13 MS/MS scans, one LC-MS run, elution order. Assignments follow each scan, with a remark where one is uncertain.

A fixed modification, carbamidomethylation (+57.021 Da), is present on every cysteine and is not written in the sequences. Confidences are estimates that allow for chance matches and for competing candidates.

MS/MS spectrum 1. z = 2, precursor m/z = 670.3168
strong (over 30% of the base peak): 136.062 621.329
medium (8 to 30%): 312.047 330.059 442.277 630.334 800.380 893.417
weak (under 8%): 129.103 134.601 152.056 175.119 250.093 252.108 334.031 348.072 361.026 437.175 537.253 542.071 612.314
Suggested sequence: GGHERPPS[Phospho]PGLR
Est. probability: 90%
Identified fragments: 621.329 -> p-H3PO4++, 800.380 -> b(8)-H3PO4+, 442.277 -> y(4)+, 175.119 -> y(1)+, 537.253 -> b(5)+, 252.108 -> b(3)+

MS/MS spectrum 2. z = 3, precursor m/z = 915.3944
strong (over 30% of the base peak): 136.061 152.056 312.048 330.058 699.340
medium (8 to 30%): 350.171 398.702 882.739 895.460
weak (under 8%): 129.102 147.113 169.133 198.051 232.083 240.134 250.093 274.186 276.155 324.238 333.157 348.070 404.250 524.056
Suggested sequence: RPTETNPVTS[Phospho]NSDEECNETVKEK
Est. probability: 30%
Also possible: RPTETNPVTSNS[Phospho]DEECNETVKEK (prob. 25%); RPTETNPVT[Phospho]SNSDEECNETVKEK (prob. 15%); RPTETNPVTSNSDEECNET[Phospho]VKEK (prob. 15%)
Same sequence; the site is what is uncertain.
Identified fragments for the first candidate: 699.340 -> b(6)+, 882.739 -> p-H3PO4+++, 895.460 -> b(8)+, 350.171 -> b(6)++, 398.702 -> b(7)++, 404.250 -> y(3)+, 129.102 -> y(1)-H2O+, 276.155 -> y(2)+, 147.113 -> y(1)+

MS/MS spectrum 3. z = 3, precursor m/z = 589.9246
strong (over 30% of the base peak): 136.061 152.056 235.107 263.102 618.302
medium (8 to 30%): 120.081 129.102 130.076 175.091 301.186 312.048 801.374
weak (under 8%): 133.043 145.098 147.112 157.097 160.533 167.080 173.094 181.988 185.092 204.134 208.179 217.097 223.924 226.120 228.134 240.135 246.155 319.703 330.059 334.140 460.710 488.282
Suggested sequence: DFATPSLHTSDQS[Phospho]PGK
Est. probability: 75%
Also possible: DFATPSLHTS[Phospho]DQSPGK (prob. 10%)
Same sequence; the site is what is uncertain.
Identified fragments for the first candidate: 235.107 -> a(2)+, 618.302 -> y(12)-H3PO4++, 263.102 -> b(2)+, 120.081 -> F immonium, 301.186 -> y(3)+, 129.102 -> y(1)-H2O+, 801.374 -> y(8)-H3PO4+, 334.140 -> b(3)+, 157.097 -> int. PS-CO, 167.080 -> int. PS-H2O, 147.112 -> y(1)+, 185.092 -> int. PS, 204.134 -> y(2)+

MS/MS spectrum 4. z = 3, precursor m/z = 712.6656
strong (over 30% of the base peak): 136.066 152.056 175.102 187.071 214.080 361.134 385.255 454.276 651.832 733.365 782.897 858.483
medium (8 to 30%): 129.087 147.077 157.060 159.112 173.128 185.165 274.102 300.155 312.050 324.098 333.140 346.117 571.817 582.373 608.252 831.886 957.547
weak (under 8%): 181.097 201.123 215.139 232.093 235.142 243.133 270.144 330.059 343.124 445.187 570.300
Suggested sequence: SSGEIVYCGQVFEKS[Phospho]PLR
Est. probability: 99%
Identified fragments: 782.897 -> y(13)-H3PO4++, 733.365 -> y(12)-H3PO4++, 385.255 -> y(3)+, 651.832 -> y(11)-H3PO4++, 454.276 -> y(4)-H3PO4+, 214.080 -> b(3)-H2O+, 361.134 -> b(4)+, 858.483 -> y(7)-H3PO4+, 187.071 -> int. GE, 957.547 -> y(8)-H3PO4+, 147.077 -> a(2)+, 300.155 -> int. GEI, 582.373 -> y(5)-H3PO4+, 831.886 -> y(13)++, 157.060 -> b(2)-H2O+, 571.817 -> y(10)-H3PO4++, 333.140 -> a(4)+, 274.102 -> int. SGE, 346.117 -> int. CGQ, 243.133 -> int. EI, 215.139 -> int. EI-CO, 232.093 -> b(3)+, 343.124 -> b(4)-H2O+, 445.187 -> int. CGQV

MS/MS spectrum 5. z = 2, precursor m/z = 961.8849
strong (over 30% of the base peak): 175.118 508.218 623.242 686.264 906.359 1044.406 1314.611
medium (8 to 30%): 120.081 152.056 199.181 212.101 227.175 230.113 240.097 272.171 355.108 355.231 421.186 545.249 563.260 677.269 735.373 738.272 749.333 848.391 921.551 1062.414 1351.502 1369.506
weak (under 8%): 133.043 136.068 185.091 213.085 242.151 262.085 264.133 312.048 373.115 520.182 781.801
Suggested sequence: LLQTCFSS[Phospho]PADDSMDR
Est. probability: 70%
Also possible: LLQTCFS[Phospho]SPADDSMDR (prob. 25%)
Same sequence; the site is what is uncertain.
Identified fragments for the first candidate: 906.359 -> y(8)+, 175.118 -> y(1)+, 623.242 -> y(5)+, 508.218 -> y(4)+, 199.181 -> a(2)+, 1062.414 -> y(10)-H3PO4+, 355.231 -> b(3)+, 227.175 -> b(2)+, 738.272 -> y(6)+, 1369.506 -> y(12)-H3PO4+, 212.101 -> int. QT-H2O, 230.113 -> int. QT, 421.186 -> y(3)+, 120.081 -> F immonium, 133.043 -> C(cam) immonium, 242.151 -> int. LQ, 262.085 -> int. TC

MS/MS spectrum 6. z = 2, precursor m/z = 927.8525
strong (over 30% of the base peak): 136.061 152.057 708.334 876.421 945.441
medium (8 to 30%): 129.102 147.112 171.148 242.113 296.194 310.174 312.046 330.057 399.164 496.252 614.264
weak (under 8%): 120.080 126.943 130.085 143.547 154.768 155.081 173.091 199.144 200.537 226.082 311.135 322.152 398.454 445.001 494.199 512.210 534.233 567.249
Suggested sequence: ATSSS[Phospho]NPSS[Phospho]PAPDWYK
Est. probability: 45%
Also possible: ATS[Phospho]SSNPSS[Phospho]PAPDWYK (prob. 20%); ATSS[Phospho]SNPSS[Phospho]PAPDWYK (prob. 15%); ATSSSNPS[Phospho]S[Phospho]PAPDWYK (prob. 5%)
Same sequence; the site is what is uncertain.
Identified fragments for the first candidate: 708.334 -> y(5)+, 876.421 -> y(7)+, 945.441 -> y(8)-H3PO4+, 310.174 -> y(2)+, 147.112 -> y(1)+, 129.102 -> y(1)-H2O+, 496.252 -> y(3)+, 399.164 -> int. PDW, 614.264 -> y(10)++, 242.113 -> b(3)-H2O+, 173.091 -> b(2)+, 130.085 -> y(1)-NH3+, 155.081 -> b(2)-H2O+

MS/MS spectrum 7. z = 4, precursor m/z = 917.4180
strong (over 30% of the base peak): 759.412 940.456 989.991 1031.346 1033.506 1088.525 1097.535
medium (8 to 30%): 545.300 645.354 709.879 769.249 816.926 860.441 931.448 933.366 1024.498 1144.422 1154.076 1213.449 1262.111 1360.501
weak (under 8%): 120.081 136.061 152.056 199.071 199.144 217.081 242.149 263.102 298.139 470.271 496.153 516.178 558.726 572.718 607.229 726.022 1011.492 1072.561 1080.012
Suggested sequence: RGS[Phospho]DASDFDISEIQSVCSDVETVPQTHRPTPR
Est. probability: 90%
Also possible: RGSDAS[Phospho]DFDISEIQSVCSDVETVPQTHRPTPR (prob. 5%)
Same sequence; the site is what is uncertain.
Identified fragments for the first candidate: 1033.506 -> y(18)++, 940.456 -> y(16)++, 1097.535 -> y(19)++, 759.412 -> y(13)++, 989.991 -> y(17)++, 1088.525 -> y(19)-H2O++, 1031.346 -> b(9)+, 860.441 -> y(15)++, 1154.076 -> y(20)++, 1262.111 -> y(22)++, 816.926 -> y(14)++, 1360.501 -> b(12)+, 645.354 -> y(11)++, 709.879 -> y(12)++, 545.300 -> y(9)++, 769.249 -> b(7)+, 1144.422 -> b(10)+, 931.448 -> y(16)-H2O++, 933.366 -> b(9)-H3PO4+, 1024.498 -> y(18)-H2O++, 1213.449 -> b(11)-H2O+, 217.081 -> int. SE, 516.178 -> b(9)++, 1072.561 -> y(9)-NH3+, 607.229 -> b(11)-H2O++, 572.718 -> b(10)++, 120.081 -> F immonium, 199.071 -> int. SE-H2O, 242.149 -> int. IQ, 263.102 -> int. DF, 470.271 -> y(4)+, 496.153 -> b(4)+

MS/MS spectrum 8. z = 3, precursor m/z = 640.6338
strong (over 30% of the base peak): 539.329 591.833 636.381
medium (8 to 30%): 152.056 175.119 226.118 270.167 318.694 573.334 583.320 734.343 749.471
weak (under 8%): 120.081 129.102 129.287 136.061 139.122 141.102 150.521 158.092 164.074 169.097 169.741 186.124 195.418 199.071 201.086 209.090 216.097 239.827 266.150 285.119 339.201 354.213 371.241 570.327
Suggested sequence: SQS[Phospho]FSEAEPQLPPAPVR
Est. probability: 55%
Also possible: SQSFS[Phospho]EAEPQLPPAPVR (prob. 30%)
Same sequence; the site is what is uncertain.
Identified fragments for the first candidate: 636.381 -> y(6)+, 539.329 -> y(5)+, 318.694 -> y(6)++, 226.118 -> int. PQ, 175.119 -> y(1)+, 749.471 -> y(7)+, 270.167 -> y(5)++, 371.241 -> y(3)+, 285.119 -> b(3)-H3PO4+, 141.102 -> int. PA-CO, 339.201 -> int. PQL, 354.213 -> y(3)-NH3+, 169.097 -> int. PA, 216.097 -> b(2)+, 120.081 -> F immonium, 266.150 -> int. PPA, 201.086 -> int. EA, 199.071 -> b(2)-NH3+, 158.092 -> y(1)-NH3+, 186.124 -> y(3)++

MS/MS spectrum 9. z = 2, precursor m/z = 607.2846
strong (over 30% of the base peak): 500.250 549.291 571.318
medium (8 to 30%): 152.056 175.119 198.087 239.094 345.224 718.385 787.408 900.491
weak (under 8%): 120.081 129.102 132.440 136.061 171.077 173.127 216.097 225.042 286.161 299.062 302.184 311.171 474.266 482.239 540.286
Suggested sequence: QSIS[Phospho]FPEGLR
Est. probability: 99%
Identified fragments: 571.318 -> y(5)+, 787.408 -> y(7)-H3PO4+, 900.491 -> y(8)-H3PO4+, 718.385 -> y(6)+, 345.224 -> y(3)+, 198.087 -> b(2)-H2O+, 175.119 -> y(1)+, 120.081 -> F immonium, 286.161 -> y(5)++, 474.266 -> y(4)+, 216.097 -> b(2)+, 311.171 -> b(3)-H2O+

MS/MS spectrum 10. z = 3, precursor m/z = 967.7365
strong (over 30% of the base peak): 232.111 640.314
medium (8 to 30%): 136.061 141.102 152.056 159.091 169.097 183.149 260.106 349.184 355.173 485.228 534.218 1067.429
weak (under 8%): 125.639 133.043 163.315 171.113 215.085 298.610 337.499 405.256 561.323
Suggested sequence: CVPASGELS[Phospho]PELQEWAPYS[Phospho]PGHSSR
Est. probability: 45%
Also possible: CVPAS[Phospho]GELSPELQEWAPYS[Phospho]PGHSSR (prob. 10%)
Same sequence; the site is what is uncertain.
Identified fragments for the first candidate: 232.111 -> a(2)+, 640.314 -> y(6)+, 1067.429 -> y(9)+, 260.106 -> b(2)+, 159.091 -> W immonium, 534.218 -> y(9)++, 355.173 -> y(7)-H3PO4++, 485.228 -> y(9)-H3PO4++, 169.097 -> int. PA, 349.184 -> y(3)+, 141.102 -> int. PA-CO, 133.043 -> a(1)+

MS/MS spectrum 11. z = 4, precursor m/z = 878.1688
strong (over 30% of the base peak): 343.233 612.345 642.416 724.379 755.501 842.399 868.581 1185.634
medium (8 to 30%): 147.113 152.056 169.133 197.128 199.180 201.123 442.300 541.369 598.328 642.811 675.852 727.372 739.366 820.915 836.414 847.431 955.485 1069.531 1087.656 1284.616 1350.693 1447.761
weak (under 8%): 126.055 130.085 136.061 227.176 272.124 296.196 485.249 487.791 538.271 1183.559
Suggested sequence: RAEQIEDINNTGTESASEEGDDS[Phospho]LLITVVPVK
Est. probability: 30%
Also possible: RAEQIEDINNTGTES[Phospho]ASEEGDDSLLITVVPVK (prob. 25%); RAEQIEDINNTGTESAS[Phospho]EEGDDSLLITVVPVK (prob. 25%); RAEQIEDINNTGT[Phospho]ESASEEGDDSLLITVVPVK (prob. 15%)
Same sequence; the site is what is uncertain.
Identified fragments for the first candidate: 343.233 -> y(3)+, 642.416 -> y(6)+, 755.501 -> y(7)+, 842.399 -> b(7)+, 868.581 -> y(8)+, 955.485 -> b(8)+, 442.300 -> y(4)+, 147.113 -> y(1)+, 1069.531 -> b(9)+, 727.372 -> b(6)+, 541.369 -> y(5)+, 1284.616 -> b(11)+, 197.128 -> int. VP, 598.328 -> b(5)+, 642.811 -> b(11)++, 169.133 -> int. VP-CO, 199.180 -> int. LL-CO, 201.123 -> int. TV, 1183.559 -> b(10)+, 485.249 -> b(4)+, 296.196 -> int. VVP, 227.176 -> int. LL, 130.085 -> y(1)-NH3+

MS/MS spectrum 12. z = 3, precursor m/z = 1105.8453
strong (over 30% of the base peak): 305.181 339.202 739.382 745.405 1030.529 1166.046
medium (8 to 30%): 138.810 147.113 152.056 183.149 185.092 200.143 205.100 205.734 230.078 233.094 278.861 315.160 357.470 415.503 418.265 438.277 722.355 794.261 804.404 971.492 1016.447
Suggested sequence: TMS[Phospho]PIQVLAVTGSASSPEQGRS[Phospho]PEPTEISAK
Est. probability: 45%
Also possible: TMSPIQVLAVTGSASS[Phospho]PEQGRS[Phospho]PEPTEISAK (prob. 20%); TMS[Phospho]PIQVLAVTGSASS[Phospho]PEQGRSPEPTEISAK (prob. 5%)
Same sequence; the site is what is uncertain.
Identified fragments for the first candidate: 339.202 -> int. PIQ, 745.405 -> y(7)+, 739.382 -> b(7)-H3PO4+, 305.181 -> y(3)+, 233.094 -> b(2)+, 971.492 -> y(9)+, 804.404 -> y(15)-H3PO4++, 205.100 -> a(2)+, 418.265 -> y(4)+, 147.113 -> y(1)+

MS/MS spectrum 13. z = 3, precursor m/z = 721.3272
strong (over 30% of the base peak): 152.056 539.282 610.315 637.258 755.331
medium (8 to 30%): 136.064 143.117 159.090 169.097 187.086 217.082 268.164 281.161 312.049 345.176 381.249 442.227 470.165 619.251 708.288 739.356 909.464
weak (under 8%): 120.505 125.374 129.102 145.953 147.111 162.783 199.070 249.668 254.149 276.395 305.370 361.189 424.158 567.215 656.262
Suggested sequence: EGWDPAVLASEGLEAPPS[Phospho]EK
Est. probability: 90%
Identified fragments: 539.282 -> y(5)-H3PO4+, 637.258 -> y(5)+, 755.331 -> b(7)+, 610.315 -> y(6)-H3PO4+, 159.090 -> W immonium, 345.176 -> y(3)-H3PO4+, 268.164 -> int. PAV, 909.464 -> y(9)-H3PO4+, 442.227 -> y(4)-H3PO4+, 470.165 -> b(4)-H2O+, 739.356 -> y(7)-H3PO4+, 381.249 -> int. PAVL, 169.097 -> int. PA, 708.288 -> y(6)+, 217.082 -> int. SE, 619.251 -> y(5)-H2O+, 567.215 -> b(5)-H2O+, 656.262 -> b(6)+, 129.102 -> y(1)-H2O+, 147.111 -> y(1)+, 199.070 -> int. SE-H2O

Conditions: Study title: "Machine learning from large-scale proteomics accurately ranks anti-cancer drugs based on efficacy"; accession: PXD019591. Organism(s): Homo sapiens. Sample conditions: material: cancer cell line. Cleavage enzyme: trypsin. The mass spectrometer used for acquisition was Q Exactive Plus.